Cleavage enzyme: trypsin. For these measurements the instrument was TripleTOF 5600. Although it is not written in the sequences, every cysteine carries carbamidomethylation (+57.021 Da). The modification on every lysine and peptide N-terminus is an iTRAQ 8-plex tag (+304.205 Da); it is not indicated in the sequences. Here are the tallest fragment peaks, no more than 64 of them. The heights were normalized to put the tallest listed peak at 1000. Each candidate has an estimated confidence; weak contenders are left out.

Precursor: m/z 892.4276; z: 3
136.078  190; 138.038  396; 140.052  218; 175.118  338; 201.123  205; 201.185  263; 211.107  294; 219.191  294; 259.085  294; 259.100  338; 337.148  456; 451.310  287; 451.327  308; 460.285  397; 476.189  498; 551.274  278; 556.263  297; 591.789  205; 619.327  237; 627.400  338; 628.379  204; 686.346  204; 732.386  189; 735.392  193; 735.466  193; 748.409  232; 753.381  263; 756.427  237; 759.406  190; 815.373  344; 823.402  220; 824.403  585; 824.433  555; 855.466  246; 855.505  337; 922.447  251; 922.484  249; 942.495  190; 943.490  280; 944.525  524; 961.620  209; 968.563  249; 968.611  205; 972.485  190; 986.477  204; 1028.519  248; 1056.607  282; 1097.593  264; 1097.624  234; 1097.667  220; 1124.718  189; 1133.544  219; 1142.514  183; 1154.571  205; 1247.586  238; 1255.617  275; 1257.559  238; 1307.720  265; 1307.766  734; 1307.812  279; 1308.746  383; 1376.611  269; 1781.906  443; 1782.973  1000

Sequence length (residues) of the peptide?
21 residues long.

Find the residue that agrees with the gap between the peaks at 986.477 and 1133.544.
Taking the difference yields 147.067, in agreement with phenylalanine (F), residue mass 147.068.

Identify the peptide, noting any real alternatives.
MDTTAFGTAVENFYM(ox)TDAITR
Probability: 99%

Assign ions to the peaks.
- 136.078: Y immonium
- 175.118: y1
- 460.285: y4
- 551.274: b2
- 753.381: b4
- 759.406: y7-CH4SO
- 815.373: y14-H2O^2
- 823.402: y7
- 824.403: b5
- 986.477: y8
- 1028.519: b7
- 1133.544: y9
- 1247.586: y10
- 1376.611: y11

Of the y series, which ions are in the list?
y1, y4, y7, y8, y9, y10 and y11.

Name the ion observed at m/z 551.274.
What appears at m/z 551.274 is b2, namely the first 2 residues (MD), charge 1+.